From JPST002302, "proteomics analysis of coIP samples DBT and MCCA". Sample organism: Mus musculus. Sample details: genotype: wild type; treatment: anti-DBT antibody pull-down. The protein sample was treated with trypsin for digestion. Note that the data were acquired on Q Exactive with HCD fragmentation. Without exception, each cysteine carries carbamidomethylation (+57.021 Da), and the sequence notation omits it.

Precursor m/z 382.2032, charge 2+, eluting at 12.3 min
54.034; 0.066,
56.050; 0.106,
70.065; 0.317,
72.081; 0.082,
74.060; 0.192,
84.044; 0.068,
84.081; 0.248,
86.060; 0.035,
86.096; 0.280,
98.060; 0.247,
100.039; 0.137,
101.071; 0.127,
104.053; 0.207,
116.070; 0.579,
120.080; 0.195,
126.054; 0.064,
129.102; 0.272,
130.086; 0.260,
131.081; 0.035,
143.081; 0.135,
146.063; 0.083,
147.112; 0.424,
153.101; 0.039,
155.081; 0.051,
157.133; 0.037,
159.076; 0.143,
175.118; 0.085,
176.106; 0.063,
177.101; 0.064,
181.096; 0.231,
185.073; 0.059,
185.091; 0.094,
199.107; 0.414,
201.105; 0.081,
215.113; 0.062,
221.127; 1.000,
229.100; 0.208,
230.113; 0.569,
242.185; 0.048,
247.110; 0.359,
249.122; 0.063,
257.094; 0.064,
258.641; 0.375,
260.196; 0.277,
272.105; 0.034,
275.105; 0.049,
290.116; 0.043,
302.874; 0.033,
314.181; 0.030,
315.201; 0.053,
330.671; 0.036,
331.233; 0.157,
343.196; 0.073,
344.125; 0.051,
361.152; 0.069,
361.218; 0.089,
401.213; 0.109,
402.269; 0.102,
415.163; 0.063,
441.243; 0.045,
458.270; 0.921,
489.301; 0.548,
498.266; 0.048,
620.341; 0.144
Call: (+42.01)-TMSAALK, very likely
Mods: acetylation on the N-terminus
Formula: C32H58N8O11S
Monoisotopic mass: 762.3946 Da
Backbone bonds with an ion: 6 of 6
Source protein: Lipoamide acyltransferase component of branched-chain alpha-keto acid dehydrogenase complex, mitochondrial (Dbt, P53395)
Protein positions: 266-272
Precursor neutral mass: 762.392 Da
Residues the ladder does not order: none
Peak assignments:
54.034; 0.066 (none),
56.050; 0.106 (none),
70.065; 0.317 (none),
72.081; 0.082 (none),
74.060; 0.192 (T immonium),
84.044; 0.068 (none),
84.081; 0.248 (K-NH3 immonium),
86.060; 0.035 (none),
86.096; 0.280 (L/I immonium),
98.060; 0.247 (none),
100.039; 0.137 (none),
101.071; 0.127 (none),
104.053; 0.207 (M immonium),
116.070; 0.579 (a1),
120.080; 0.195 (none),
126.054; 0.064 (none),
129.102; 0.272 (y1-H2O),
130.086; 0.260 (y1-NH3),
131.081; 0.035 (none),
143.081; 0.135 (none),
146.063; 0.083 (none),
147.112; 0.424 (y1),
153.101; 0.039 (none),
155.081; 0.051 (none),
157.133; 0.037 (none),
159.076; 0.143 (none),
175.118; 0.085 (none),
176.106; 0.063 (none),
177.101; 0.064 (none),
181.096; 0.231 (none),
185.073; 0.059 (none),
185.091; 0.094 (none),
199.107; 0.414 (none),
201.105; 0.081 (none),
215.113; 0.062 (none),
221.127; 1.000 (none),
229.100; 0.208 (none),
230.113; 0.569 (internal SAA),
242.185; 0.048 (y2-H2O),
247.110; 0.359 (a2),
249.122; 0.063 (none),
257.094; 0.064 (b2-H2O),
258.641; 0.375 (none),
260.196; 0.277 (y2),
272.105; 0.034 (internal MSA-H2O),
275.105; 0.049 (b2),
290.116; 0.043 (internal MSA),
302.874; 0.033 (none),
314.181; 0.030 (none),
315.201; 0.053 (none),
330.671; 0.036 (none),
331.233; 0.157 (y3),
343.196; 0.073 (internal SAAL),
344.125; 0.051 (b3-H2O),
361.152; 0.069 (internal MSAA),
361.218; 0.089 (none),
401.213; 0.109 (none),
402.269; 0.102 (y4),
415.163; 0.063 (b4-H2O),
441.243; 0.045 (none),
458.270; 0.921 (none),
489.301; 0.548 (y5),
498.266; 0.048 (none),
620.341; 0.144 (y6)